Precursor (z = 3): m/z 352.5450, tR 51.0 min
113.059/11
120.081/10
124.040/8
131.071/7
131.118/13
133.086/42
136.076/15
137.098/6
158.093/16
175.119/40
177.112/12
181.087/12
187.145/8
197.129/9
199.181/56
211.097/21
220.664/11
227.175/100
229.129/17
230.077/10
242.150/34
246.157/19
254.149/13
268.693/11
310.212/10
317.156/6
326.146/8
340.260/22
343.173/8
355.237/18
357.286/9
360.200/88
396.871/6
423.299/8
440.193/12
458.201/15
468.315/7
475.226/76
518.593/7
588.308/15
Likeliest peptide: ILLQIDNAR
ID confidence: fair, 80%
Could also be: LLLQIDNAR, speculative, 15%
Leucine and isoleucine cannot be told apart here.
Matched peaks, taking the likeliest candidate:
  158.09 y1-NH3
  175.12 y1
  199.18 a2
  227.18 b2
  229.13 y2-NH3
  230.08 int. DN
  242.15 int. LQ
  246.16 y2
  340.26 b3
  343.17 y3-NH3
  355.24 int. LLQ
  360.20 y3
  458.20 y4-NH3
  468.32 b4
  475.23 y4
  588.31 y5

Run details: Organism(s): Homo sapiens. Conditions of this sample: material: laser-microdissected kidney biopsy tissue (FFPE); clinical group: idiopathic nephrotic syndrome. The digesting enzyme was trypsin. Acquired on Orbitrap Exploris 480 with HCD.